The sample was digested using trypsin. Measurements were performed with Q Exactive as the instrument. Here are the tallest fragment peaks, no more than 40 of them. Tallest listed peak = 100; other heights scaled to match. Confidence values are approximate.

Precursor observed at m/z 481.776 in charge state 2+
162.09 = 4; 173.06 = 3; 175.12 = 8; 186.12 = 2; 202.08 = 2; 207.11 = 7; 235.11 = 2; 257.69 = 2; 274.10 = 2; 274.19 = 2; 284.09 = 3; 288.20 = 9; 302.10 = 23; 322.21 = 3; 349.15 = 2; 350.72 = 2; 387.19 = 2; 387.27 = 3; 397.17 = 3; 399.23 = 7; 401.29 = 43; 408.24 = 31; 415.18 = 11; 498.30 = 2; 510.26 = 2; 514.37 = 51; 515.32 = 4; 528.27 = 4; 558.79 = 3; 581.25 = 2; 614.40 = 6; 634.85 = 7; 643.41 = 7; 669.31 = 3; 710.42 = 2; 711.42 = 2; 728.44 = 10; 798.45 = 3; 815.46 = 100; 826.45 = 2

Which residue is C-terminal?
R (arginine).

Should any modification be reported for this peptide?
No reportable modification.

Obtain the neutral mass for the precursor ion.
961.537 Da, i.e. (m/z − 1.00728) × 2.

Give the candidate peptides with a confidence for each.
1. FSNVQIVR (prob. 99%)

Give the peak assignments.
175.12 → y1
202.08 → int SN
207.11 → a2
235.11 → b2
274.19 → y2
349.15 → b3
387.27 → y3
399.23 → y7-H2O++
408.24 → y7++
498.30 → y4-NH3
614.40 → y5
711.42 → y6-NH3
728.44 → y6
798.45 → y7-NH3
815.46 → y7

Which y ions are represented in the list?
y1, y2, y3, y5, y6 and y7.

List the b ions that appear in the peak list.
b2 and b3.

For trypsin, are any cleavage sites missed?
Zero.